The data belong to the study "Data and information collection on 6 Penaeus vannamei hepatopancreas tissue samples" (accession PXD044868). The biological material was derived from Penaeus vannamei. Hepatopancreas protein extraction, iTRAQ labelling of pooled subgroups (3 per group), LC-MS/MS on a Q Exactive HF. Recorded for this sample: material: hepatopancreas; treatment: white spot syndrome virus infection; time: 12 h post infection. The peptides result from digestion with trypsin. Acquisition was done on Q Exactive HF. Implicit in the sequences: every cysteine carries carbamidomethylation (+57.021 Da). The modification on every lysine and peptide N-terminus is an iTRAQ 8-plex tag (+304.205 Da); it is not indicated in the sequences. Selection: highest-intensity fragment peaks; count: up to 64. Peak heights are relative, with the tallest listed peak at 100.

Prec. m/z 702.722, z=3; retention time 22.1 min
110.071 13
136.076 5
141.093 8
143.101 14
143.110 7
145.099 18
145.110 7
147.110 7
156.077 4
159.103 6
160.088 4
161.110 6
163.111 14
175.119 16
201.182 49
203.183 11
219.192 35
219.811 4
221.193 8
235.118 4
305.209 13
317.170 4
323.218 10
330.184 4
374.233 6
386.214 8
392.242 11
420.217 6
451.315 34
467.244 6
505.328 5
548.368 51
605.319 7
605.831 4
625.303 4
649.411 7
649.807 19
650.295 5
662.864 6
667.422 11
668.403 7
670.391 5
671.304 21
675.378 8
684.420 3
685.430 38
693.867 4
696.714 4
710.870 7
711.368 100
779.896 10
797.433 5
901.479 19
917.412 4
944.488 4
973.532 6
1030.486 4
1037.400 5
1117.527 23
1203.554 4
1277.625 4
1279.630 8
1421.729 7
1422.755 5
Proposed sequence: SLYEQQRPN[+0.9840]HPK
ID confidence: 0.90
Mods: deamidation on N9 | Molecular formula: C79[13C]14H148N26[15N]2O27 | Calculated mass: 2105.1479 Da | Intensity explained: 40% | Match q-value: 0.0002 | Neutral mass: 2105.144 Da | Order not fixed by the main ion series: Y3-E4, Q5-N9
Assignments: 110.07 is immonium H, 136.08 is immonium Y, 305.21 is whole tag, 392.24 is b1, 451.32 is y1, 505.33 is b2, 548.37 is y2, 667.42 is y3-H2O, 685.43 is y3, 696.71 is parent-H2O+++, 711.37 is b9++, 779.90 is b10++, 797.43 is b4, 1421.73 is b9